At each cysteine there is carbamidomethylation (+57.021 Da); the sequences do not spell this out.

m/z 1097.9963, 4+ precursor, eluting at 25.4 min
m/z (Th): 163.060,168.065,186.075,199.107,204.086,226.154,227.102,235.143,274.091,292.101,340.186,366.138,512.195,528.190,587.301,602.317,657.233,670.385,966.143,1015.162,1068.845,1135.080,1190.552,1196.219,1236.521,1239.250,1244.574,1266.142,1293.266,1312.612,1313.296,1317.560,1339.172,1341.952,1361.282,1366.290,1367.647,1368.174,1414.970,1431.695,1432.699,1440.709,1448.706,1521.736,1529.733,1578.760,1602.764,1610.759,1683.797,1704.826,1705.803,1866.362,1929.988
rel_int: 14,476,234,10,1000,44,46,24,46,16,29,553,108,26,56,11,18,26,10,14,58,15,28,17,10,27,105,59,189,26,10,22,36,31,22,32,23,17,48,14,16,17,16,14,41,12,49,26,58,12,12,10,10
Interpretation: no confident match
Observed mass: 4387.956 Da

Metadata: Protein digestion was performed with trypsin. How were the ions fragmented? By HCD.